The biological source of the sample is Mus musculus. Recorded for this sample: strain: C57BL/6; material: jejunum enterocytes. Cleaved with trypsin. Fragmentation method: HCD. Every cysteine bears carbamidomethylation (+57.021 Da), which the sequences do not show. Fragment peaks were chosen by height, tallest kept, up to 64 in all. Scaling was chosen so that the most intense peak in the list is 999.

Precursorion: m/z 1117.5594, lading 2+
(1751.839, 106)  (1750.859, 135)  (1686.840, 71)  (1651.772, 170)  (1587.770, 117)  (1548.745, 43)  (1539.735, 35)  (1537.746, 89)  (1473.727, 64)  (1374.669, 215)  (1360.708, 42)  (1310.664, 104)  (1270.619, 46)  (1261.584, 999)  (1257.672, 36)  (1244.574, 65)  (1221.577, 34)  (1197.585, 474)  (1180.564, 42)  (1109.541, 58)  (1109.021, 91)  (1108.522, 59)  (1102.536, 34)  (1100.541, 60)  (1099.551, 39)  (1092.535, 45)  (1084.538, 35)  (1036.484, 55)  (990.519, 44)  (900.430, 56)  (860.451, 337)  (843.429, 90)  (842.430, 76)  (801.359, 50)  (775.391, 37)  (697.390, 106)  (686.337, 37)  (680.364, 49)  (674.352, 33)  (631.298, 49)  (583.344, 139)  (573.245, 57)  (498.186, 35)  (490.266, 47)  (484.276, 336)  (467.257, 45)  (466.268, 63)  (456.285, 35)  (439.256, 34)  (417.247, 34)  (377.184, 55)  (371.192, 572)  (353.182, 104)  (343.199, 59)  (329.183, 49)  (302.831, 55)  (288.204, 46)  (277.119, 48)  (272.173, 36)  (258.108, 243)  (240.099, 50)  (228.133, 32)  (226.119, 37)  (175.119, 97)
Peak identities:
y1+ 175.119
y2+ 288.204
y3+ 417.247
y5+ 674.352
y6+ 775.391
y8+ 1036.484
y10+ 1261.584
y10++ 631.298
y11+ 1374.669
y12+ 1537.746
y13+ 1651.772
y14+ 1750.859
b2+ 258.108
b3+ 371.192
b4+ 484.276
b5+ 583.344
b6+ 697.390
b7+ 860.451
y10-CH4SO+ 1197.585
y10-NH3+ 1244.574
y11-CH4SO+ 1310.664
y12-CH4SO+ 1473.727
y13-CH4SO+ 1587.770
y14-CH4SO+ 1686.840
b2-H2O+ 240.099
b3-H2O+ 353.182
b4-H2O+ 466.268
b4-NH3+ 467.257
b6-NH3+ 680.364
b7-H2O+ 842.430
b7-NH3+ 843.429
a3+ 343.199
a4+ 456.285
internal PQ 226.119
internal NL 228.133
internal VNY 377.184
internal IVNY 490.266
Best hit: (+42.01)-TNLIVNYLPQNM(+15.99)TQEELR (prob. 0.85)
Molecular formula: C96H156N26O33S | Calculated monoisotopic mass: 2233.1049 Da | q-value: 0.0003 | Source protein: ELAV-like protein 1 (Elavl1, P70372) | Position in protein: 20-37 | Taxon: Mus musculus | Precursor neutral mass: 2233.104 Da | Residues whose order the peaks leave open: T1-N2, P9-Q10, N11-M12, Q14-E15